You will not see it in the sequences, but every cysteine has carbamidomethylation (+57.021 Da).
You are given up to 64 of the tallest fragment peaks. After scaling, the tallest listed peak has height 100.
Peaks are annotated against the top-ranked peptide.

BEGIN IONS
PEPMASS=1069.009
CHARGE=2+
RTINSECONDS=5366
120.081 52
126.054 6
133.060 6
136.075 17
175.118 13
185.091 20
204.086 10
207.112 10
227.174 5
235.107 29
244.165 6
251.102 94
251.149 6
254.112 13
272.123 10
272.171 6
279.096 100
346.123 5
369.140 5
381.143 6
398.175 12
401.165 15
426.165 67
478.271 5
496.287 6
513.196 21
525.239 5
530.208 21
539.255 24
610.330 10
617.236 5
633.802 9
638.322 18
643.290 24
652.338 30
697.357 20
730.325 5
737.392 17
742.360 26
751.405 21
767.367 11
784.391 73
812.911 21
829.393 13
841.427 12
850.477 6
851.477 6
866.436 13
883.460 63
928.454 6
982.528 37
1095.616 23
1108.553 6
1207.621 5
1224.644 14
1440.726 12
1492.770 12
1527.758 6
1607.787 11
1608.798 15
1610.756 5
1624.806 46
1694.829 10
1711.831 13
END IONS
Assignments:
- 133.060: y1 +N
- 496.287: y4 +HLL
- 610.330: y5 +N
- 697.357: y6 +S
- 784.391: y7 +S
- 883.460: y8 +V
- 982.528: y9 +V
- 1095.616: y10 +L
- 1224.644: y11 +E
- 1440.726: y13 +SE
- 1527.758: y14 +S
- 1624.806: y15 +P
- 812.911: y15^2+
- 1711.831: y16 +S
- 279.096: b2 +DY
- 426.165: b3 +F
- 513.196: b4 +S
- 478.271: y4-18
- 767.367: y7-17
- 866.436: y8-17
- 1207.621: y11-17
- 1607.787: y15-17
- 1694.829: y16-17
- 251.102: a2
- 185.091: internal SP
- 207.112: internal FS-28
- 227.174: internal LL
- 235.107: internal FS
- 251.149: internal HL
- 254.112: internal SPS-18
- 272.123: internal SPS
- 346.123: internal SEE
- 401.165: internal PSSE
- 530.208: internal PSSEE
- 643.290: internal PSSEEL
- 120.081: F immonium
- 136.075: Y immonium
- 1608.798: y15-17 13C
Rank 1: DYFSPSSEELVVSSNHLLN
Certainty: high, 99%
Mods: none | Molecular formula: C94H141N23O34 | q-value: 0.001 | Measured neutral mass: 2136.003 Da

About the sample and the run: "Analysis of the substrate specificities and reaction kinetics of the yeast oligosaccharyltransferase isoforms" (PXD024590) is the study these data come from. The sample was taken from Saccharomyces cerevisiae. Recorded for this sample: strain: BY4742 derivative; material: purified oligosaccharyltransferase complex; genotype: OST3 complex only (ost6 deletion, OST3 overexpression, OST4-1D4 tag); extract: tryptic peptides, EndoH deglycosylated. The protease used was trypsin. Fragmentation was carried out by HCD, with Q Exactive as the instrument.